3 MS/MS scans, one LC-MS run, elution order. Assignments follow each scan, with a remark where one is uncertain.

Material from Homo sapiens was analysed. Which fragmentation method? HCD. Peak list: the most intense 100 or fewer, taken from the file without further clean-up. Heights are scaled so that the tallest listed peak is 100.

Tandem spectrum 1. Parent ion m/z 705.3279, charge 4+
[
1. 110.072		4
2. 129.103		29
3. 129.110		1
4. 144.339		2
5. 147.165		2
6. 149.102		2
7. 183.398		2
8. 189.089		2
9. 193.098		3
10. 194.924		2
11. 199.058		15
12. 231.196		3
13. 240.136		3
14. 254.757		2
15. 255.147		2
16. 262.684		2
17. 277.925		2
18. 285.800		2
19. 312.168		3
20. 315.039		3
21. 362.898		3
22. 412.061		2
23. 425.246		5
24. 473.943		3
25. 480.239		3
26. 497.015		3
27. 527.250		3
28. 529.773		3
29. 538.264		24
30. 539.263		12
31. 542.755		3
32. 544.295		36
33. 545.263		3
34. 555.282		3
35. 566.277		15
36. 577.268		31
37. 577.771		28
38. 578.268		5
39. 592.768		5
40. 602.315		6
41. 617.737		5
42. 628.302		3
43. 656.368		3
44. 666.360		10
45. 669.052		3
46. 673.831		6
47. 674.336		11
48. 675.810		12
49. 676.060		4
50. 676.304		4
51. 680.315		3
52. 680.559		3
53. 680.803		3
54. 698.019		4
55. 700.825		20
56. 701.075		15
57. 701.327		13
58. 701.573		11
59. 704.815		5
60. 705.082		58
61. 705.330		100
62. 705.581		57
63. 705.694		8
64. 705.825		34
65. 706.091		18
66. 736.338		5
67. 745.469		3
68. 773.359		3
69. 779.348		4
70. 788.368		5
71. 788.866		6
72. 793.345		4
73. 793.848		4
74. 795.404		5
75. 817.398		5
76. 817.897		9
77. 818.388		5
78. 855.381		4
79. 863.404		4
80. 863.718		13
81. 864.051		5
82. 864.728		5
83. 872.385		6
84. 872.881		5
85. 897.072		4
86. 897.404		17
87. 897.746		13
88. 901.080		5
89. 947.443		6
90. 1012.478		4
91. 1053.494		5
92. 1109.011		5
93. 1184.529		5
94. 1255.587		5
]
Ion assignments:
mz,ion
255.147,y2
312.168,y3
538.264,y5
666.360,y6
795.404,y7
1053.494,y9
527.250,y9²⁺
1184.529,y10
592.768,y10²⁺
1255.587,y11
793.345,y14²⁺
872.385,y16²⁺
863.404,y24³⁺
897.072,y25³⁺
602.315,b6
817.398,b8
674.336,b13²⁺
545.263,b16³⁺
947.443,b18²⁺
773.359,b15-NH3²⁺
700.825,parent-NH3⁴⁺
705.082,parent⁴⁺
110.072,imm H
539.263,y5 M+1
701.075,parent-NH3⁴⁺ M+1
701.327,parent-NH3⁴⁺ M+2
701.573,parent-NH3⁴⁺ M+3
705.330,parent⁴⁺ M+1
705.581,parent⁴⁺ M+2
793.848,y14²⁺ M+1
872.881,y16²⁺ M+1
897.404,y25³⁺ M+1
897.746,y25³⁺ M+2
Proposed sequence: KTSEGVTNEKGTDSQAMEEEKPEGHV with an M+1 precursor, 0.60 / KTSEGVTN(+0.98)EKGTDSQAMEEEKPEGHV, 0.30

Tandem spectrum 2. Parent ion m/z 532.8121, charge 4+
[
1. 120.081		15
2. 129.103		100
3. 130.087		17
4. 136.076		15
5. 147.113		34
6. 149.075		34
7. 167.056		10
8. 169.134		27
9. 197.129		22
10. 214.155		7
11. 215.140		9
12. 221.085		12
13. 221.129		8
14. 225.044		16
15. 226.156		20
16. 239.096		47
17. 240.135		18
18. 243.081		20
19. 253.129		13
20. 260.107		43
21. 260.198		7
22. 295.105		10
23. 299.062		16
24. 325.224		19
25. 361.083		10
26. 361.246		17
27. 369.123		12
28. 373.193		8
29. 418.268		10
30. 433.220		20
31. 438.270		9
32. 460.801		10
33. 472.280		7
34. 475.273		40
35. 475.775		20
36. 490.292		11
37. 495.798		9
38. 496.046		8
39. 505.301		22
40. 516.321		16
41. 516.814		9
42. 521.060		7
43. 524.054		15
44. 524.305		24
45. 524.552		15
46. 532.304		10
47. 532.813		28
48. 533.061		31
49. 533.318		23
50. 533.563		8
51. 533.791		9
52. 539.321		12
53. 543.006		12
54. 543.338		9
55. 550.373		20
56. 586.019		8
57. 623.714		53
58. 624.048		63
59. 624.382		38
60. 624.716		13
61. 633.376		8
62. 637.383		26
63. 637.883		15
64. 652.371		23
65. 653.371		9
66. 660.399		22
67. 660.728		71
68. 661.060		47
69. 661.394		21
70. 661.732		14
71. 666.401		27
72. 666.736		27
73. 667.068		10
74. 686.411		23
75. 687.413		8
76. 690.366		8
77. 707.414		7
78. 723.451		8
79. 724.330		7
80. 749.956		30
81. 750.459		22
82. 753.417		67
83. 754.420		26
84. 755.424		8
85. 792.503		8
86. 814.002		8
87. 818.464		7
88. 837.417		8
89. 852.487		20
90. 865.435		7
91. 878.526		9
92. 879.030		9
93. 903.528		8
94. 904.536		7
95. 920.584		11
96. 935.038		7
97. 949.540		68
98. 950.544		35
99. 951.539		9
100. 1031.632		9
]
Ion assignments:
mz,ion
147.113,y1
260.198,y2
418.268,y4
505.301,y5
652.371,y6
753.417,y7
852.487,y8
949.540,y9
475.273,y9²⁺
539.321,y10²⁺
637.383,y12²⁺
749.956,y14²⁺
814.002,y15²⁺
543.006,y15³⁺
878.526,y16²⁺
586.019,y16³⁺
623.714,y17³⁺
666.401,y18³⁺
260.107,b2
373.193,b3
129.103,y1-H2O
130.087,y1-NH3
243.081,b2-NH3
532.813,parent⁴⁺
325.224,int KPV
550.373,int PKPVK
120.081,imm F
475.775,y9²⁺ M+1
533.061,parent⁴⁺ M+1
543.338,y15³⁺ M+1
624.048,y17³⁺ M+1
624.382,y17³⁺ M+2
624.716,y17³⁺ M+3
637.883,y12²⁺ M+1
653.371,y6 M+1
666.736,y18³⁺ M+1
667.068,y18³⁺ M+2
750.459,y14²⁺ M+1
754.420,y7 M+1
755.424,y7 M+2
879.030,y16²⁺ M+1
950.544,y9 M+1
951.539,y9 M+2
Proposed sequence: MQLEKPKPVKPVTFSTGIK, 0.99
Monoisotopic mass: 2127.2126 Da
Mass error: +3.1 ppm

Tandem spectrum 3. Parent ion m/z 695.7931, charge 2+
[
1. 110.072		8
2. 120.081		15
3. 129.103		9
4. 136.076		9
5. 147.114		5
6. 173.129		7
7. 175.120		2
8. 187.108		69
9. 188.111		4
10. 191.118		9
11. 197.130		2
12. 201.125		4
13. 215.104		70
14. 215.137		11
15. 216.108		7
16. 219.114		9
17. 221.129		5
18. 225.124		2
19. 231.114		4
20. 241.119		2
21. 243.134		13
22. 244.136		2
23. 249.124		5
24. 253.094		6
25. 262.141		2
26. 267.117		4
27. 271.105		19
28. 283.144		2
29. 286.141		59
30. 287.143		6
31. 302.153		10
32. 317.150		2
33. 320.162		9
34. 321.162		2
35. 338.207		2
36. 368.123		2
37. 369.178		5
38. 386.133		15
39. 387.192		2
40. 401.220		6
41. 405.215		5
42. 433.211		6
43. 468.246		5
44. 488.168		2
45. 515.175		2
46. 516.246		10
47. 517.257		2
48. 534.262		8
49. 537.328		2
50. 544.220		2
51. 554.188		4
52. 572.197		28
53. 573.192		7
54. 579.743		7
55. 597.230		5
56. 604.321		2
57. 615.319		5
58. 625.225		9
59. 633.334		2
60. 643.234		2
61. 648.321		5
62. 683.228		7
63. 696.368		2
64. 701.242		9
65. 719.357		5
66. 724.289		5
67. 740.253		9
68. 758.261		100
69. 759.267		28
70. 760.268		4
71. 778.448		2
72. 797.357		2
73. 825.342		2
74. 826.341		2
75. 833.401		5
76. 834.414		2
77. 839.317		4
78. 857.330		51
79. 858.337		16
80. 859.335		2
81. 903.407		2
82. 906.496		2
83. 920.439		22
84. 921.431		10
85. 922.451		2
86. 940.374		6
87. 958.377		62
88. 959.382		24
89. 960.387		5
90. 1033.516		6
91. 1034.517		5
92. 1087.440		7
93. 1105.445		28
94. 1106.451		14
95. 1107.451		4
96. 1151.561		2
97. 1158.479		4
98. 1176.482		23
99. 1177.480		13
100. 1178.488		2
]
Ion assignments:
mz,ion
271.105,y2
386.133,y3
515.175,y4
572.197,y5
701.242,y6
758.261,y7
857.330,y8
958.377,y9
1105.445,y10
1176.482,y11
215.104,b2
286.141,b3
433.211,b4
534.262,b5
253.094,y2-H2O
368.123,y3-H2O
554.188,y5-H2O
683.228,y6-H2O
740.253,y7-H2O
839.317,y8-H2O
940.374,y9-H2O
1087.440,y10-H2O
544.220,y10-H2O²⁺
1158.479,y11-H2O
579.743,y11-H2O²⁺
516.246,b5-H2O
615.319,b6-H2O
187.108,a2
405.215,a4
173.129,int TV-CO
191.118,int AF-CO
201.125,int TV
219.114,int AF
221.129,int FT-CO
231.114,int FT-H2O
249.124,int FT
302.153,int AFT-H2O
320.162,int AFT
387.192,int TVGE
110.072,imm H
120.081,imm F
188.111,a2 M+1
216.108,b2 M+1
287.143,b3 M+1
321.162,int AFT M+1
759.267,y7 M+1
760.268,y7 M+2
858.337,y8 M+1
859.335,y8 M+2
959.382,y9 M+1
960.387,y9 M+2
1106.451,y10 M+1
1107.451,y10 M+2
1177.480,y11 M+1
1178.488,y11 M+2
Proposed sequence: DVAFTVGEGEDHD, 0.99
Monoisotopic mass: 1389.5685 Da
Mass error: +2.3 ppm